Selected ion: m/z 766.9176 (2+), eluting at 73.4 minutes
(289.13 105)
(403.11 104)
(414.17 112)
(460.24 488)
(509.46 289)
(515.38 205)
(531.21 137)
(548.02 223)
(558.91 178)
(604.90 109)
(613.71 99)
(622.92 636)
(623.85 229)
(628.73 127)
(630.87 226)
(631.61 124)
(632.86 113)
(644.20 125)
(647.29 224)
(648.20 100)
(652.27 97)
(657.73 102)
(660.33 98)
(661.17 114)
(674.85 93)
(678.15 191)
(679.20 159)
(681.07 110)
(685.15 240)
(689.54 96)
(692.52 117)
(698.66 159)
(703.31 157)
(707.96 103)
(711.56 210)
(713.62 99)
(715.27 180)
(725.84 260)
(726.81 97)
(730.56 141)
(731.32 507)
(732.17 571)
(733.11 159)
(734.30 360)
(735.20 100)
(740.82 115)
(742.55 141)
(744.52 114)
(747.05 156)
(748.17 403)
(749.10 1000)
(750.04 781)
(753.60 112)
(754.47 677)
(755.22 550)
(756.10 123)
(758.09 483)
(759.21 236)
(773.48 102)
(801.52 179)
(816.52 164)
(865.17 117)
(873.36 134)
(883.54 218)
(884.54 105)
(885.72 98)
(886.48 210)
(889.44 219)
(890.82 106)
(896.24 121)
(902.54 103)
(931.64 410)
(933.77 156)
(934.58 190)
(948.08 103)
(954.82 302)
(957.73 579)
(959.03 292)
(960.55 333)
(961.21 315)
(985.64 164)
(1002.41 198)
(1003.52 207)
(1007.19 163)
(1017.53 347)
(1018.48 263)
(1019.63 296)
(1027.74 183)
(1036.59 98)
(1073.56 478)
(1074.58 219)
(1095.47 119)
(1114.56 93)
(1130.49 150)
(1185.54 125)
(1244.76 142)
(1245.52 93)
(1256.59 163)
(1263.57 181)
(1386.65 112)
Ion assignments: y3 +AAK (289.13); y4 +N (403.11); y5 +G (460.24); y6 +A (531.21); y7 +L (644.20); y8 +E (773.48); y9 +L (886.48); y10 +V (985.64); y11 +E (1114.56); y12 +A (1185.54); y13 +A (1256.59); b6 (647.29); b8 +LE (889.44); b9 +L (1002.41); b10 +A (1073.56); b11 +G (1130.49); b12 +N (1244.76); b14 +AA (1386.65); prec-H2O++ (758.09); b6 isotope (648.20); b10 isotope (1074.58)
Rank 1: YLAAEVLELAGNAAK (confidence 99%)
PTMs: none
Calculated mass: 1531.8246 Da
Precursor mass error: -2.6 ppm
Intensity explained: 19%
Backbone bonds with an ion: 12 of 14
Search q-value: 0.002
Specificity: one end was not made by the enzyme

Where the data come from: For digestion, trypsin was used. Fragmentation mode: CID. The fragment scans are low resolution (about ±0.5 m/z).